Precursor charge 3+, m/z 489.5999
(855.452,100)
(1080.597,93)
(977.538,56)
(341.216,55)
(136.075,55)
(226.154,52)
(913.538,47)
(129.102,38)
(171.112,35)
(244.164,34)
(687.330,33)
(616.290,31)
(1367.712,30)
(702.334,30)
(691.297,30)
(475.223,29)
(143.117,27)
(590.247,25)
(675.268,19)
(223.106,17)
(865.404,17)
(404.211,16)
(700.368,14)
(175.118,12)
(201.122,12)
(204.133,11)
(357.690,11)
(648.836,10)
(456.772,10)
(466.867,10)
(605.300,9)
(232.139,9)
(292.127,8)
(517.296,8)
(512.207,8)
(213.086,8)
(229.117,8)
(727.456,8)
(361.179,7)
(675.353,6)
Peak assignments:
  129.102 y1-H2O
  143.117 a2
  171.112 b2
  226.154 y2-H2O
  244.164 y2
  341.216 y3
  648.836 y12++
  675.353 y13-H2O++
  855.452 y8
  1080.597 y10
  1367.712 y13
Candidate sequences:
* VATDPKPTQTSPPK - 90%
PTMs: none; Molecular formula: C64H107N17O22; Monoisotopic mass: 1465.7777 Da; Intensity explained: 46%; Cleavages seen: 6 of 13; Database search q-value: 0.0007; Stretches of unproven order: T3-D4, P5-K6, P7-S11, P13-K14

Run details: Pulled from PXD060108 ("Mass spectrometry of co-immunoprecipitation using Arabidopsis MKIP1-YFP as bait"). The biological material was derived from Arabidopsis thaliana. Sample details: strain: Col-0; extract: anti-YFP co-immunoprecipitate. Digestion: trypsin. Mass spectrometer used: Q Exactive. Fragments with a clear isotope pattern were recalculated as singly charged ions.